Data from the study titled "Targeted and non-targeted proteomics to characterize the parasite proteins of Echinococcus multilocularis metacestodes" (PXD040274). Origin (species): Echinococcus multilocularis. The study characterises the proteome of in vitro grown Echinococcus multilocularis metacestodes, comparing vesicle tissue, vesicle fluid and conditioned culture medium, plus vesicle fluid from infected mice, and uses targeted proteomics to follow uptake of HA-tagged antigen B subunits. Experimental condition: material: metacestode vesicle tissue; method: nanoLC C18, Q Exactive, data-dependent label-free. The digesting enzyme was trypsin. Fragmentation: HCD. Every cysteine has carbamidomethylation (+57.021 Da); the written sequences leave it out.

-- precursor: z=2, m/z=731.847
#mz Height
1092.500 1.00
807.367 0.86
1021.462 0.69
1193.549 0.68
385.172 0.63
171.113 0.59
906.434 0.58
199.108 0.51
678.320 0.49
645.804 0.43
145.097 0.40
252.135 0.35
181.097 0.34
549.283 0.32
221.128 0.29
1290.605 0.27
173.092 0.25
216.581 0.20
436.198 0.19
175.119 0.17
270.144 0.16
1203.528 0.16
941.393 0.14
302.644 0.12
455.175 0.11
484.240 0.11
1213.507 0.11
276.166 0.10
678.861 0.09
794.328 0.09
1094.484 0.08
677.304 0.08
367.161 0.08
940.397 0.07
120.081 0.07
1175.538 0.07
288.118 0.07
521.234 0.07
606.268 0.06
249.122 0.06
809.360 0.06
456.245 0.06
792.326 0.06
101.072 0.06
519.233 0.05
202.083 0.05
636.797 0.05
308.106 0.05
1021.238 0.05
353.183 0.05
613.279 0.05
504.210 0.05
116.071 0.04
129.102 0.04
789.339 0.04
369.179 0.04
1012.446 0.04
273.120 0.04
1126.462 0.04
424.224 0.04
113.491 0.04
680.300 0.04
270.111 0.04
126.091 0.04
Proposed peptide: TAPTADVEELCTR
Assignment confidence: firm
Modifications: only the fixed ones; Formula: C59H99N17O24S; Monoisotopic mass: 1461.6770 Da; Matched intensity: 78%; Backbone bonds with an ion: 11 of 12; From protein: Expressed conserved protein (EmuJ_000234400, A0A087W1Y3); Residues: 164-176; Order not fixed by the main ion series: T1-A2
Annotation: {"a2": 145.097, "int. PT-CO": 171.113, "b2": 173.092, "y1": 175.119, "int. PT-H2O": 181.097, "int. PT": 199.108, "b3-H2O": 252.135, "int. TAD-H2O": 270.111, "b3": 270.144, "y2": 276.166, "int. TAD": 288.118, "b4-H2O": 353.183, "int. PTAD": 385.172, "y3": 436.198, "int. PTADV": 484.240, "int. ELCT": 504.210, "y4": 549.283, "int. PTADVE": 613.279, "y11-H2O^2": 636.797, "y11^2": 645.804, "y5": 678.320, "y6": 807.367, "y7": 906.434, "y8": 1021.462, "y9": 1092.500, "y10-H2O": 1175.538, "y10": 1193.549, "y11": 1290.605}
Probably mixed in: TFSNAFDASPSCR/2 at m/z 730.32, with b2 249.122, y4 519.233, b5 521.234, y5 606.268, y6 677.304, y7 792.326